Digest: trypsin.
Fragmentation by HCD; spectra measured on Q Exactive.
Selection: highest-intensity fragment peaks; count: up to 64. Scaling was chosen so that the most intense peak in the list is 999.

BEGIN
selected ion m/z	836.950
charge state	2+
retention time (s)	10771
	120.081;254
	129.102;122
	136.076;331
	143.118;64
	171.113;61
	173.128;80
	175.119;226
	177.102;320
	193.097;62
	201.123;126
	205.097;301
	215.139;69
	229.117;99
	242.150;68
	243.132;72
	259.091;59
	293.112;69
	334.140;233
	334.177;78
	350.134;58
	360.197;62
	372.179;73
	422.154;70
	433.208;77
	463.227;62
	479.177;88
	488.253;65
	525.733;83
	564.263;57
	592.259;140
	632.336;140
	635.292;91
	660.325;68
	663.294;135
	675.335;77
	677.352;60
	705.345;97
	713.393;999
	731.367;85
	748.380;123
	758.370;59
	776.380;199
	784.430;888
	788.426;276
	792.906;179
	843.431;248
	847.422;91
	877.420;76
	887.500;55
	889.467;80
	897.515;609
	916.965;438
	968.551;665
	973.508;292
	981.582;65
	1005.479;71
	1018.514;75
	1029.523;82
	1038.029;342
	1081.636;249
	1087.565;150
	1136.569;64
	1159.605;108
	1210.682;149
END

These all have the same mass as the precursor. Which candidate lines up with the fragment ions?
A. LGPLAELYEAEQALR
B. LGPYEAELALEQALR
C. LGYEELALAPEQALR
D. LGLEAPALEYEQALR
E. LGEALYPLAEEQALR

Result: C, LGYEELALAPEQALR.

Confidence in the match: 0.99
Annotation: 713.39 is y_6, 784.43 is y_7, 968.55 is y_9, 897.52 is y_8, 136.08 is imm. Y, 1081.64 is y_10, 175.12 is y_1, 776.38 is b_7, 1210.68 is y_11, 592.26 is b_5, 705.35 is b_6, 479.18 is internal GYEE, 889.47 is b_8, 334.18 is b_3, 372.18 is internal EEL, 243.13 is internal EL, 422.15 is internal YEE, 293.11 is internal YE, 215.14 is internal EL-CO, 143.12 is a_2, 171.11 is b_2, 677.35 is a_6, 758.37 is b_7-H2O, 259.09 is internal EE, 350.13 is internal GYE, 564.26 is a_5
Another precursor seems to contribute: GFEVELFTGRPDGTNVGVASEVAR, charge 3, m/z 836.42; its peaks: 205.10 is b_2, 334.14 is b_3, 433.21 is b_4, 632.34 is y_6, 675.34 is b_6, 788.43 is y_8, 1136.57 is b_10, 1159.61 is y_12